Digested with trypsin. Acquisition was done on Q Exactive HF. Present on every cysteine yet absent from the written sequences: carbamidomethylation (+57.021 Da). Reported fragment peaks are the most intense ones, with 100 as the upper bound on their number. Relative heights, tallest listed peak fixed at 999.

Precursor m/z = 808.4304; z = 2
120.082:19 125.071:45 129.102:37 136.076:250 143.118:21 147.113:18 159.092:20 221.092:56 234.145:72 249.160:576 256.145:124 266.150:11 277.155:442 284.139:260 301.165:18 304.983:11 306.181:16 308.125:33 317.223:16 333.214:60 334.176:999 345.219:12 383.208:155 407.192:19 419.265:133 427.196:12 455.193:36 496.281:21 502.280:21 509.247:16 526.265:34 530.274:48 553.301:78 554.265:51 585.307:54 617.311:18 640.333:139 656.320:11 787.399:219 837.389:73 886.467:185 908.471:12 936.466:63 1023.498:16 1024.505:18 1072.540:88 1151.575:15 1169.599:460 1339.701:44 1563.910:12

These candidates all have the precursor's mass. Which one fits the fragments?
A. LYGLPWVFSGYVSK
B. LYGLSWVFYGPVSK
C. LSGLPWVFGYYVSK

Answer: A
The counts of b and y ions that match are 14 for A, 8 for B and 4 for C.

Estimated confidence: 99%
Peak labels: imm. F (120.082) | y1-18 (129.102) | imm. Y (136.076) | y1 (147.113) | imm. W (159.092) | int YG (221.092) | y2 (234.145) | a2 (249.160) | int PW-28 (256.145) | b2 (277.155) | int PW (284.139) | a3 (306.181) | int SGY (308.125) | y3 (333.214) | b3 (334.176) | int PWV (383.208) | int SGYV (407.192) | int FSGY (455.193) | y4 (496.281) | int PWVF (530.274) | y5 (553.301) | y10^2+ (585.307) | int PWVFS (617.311) | y6 (640.333) | y7 (787.399) | y8 (886.467) | y9 (1072.540) | y10 (1169.599) | y12 (1339.701)